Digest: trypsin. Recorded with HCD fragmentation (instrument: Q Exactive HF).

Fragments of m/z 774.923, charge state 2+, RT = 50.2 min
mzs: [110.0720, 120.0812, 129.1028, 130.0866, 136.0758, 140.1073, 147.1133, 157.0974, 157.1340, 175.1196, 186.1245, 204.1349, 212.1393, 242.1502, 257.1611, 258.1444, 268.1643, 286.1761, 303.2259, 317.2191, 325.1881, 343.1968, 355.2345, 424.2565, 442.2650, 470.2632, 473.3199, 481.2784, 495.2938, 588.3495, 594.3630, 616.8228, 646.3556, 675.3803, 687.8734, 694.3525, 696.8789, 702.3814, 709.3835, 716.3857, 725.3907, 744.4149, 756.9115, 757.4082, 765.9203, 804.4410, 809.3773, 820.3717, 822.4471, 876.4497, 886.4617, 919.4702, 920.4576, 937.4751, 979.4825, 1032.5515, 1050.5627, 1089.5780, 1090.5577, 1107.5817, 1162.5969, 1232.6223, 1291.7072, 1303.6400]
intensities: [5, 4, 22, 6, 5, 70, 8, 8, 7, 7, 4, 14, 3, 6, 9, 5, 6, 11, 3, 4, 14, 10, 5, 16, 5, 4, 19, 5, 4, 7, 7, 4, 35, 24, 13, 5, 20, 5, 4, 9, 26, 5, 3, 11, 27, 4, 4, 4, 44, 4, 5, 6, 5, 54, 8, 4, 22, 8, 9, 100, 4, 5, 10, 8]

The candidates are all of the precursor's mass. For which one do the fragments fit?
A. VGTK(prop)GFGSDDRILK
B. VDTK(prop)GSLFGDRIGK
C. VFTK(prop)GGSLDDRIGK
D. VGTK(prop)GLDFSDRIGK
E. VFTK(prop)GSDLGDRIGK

Answer: D

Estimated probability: 90%
Fragment assignments: 120.0812 = F immonium; 129.1028 = a2; 130.0866 = y1-17; 147.1133 = y1; 157.0974 = b2; 186.1245 = y2-18; 204.1349 = y2; 242.1502 = K(prop)G internal; 258.1444 = b3; 268.1643 = TK(prop)-18 internal; 286.1761 = TK(prop) internal; 317.2191 = y3; 325.1881 = GTK(prop)-18 internal; 343.1968 = GTK(prop) internal; 355.2345 = K(prop)GL internal; 424.2565 = b4-18; 442.2650 = b4; 470.2632 = K(prop)GLD internal; 473.3199 = y4; 481.2784 = b5-18; 588.3495 = y5; 594.3630 = b6-18; 616.8228 = b11^2; 646.3556 = y11^2; 675.3803 = y6; 687.8734 = y12-18^2; 696.8789 = y12^2; 709.3835 = b7-18; 716.3857 = y13-18^2; 725.3907 = y13^2; 765.9203 = precursor-18^2; 804.4410 = y7-18; 822.4471 = y7; 919.4702 = y8-18; 920.4576 = y8-17; 937.4751 = y8; 1032.5515 = y9-18; 1050.5627 = y9; 1089.5780 = y10-18; 1090.5577 = y10-17; 1107.5817 = y10; 1232.6223 = b11; 1291.7072 = y11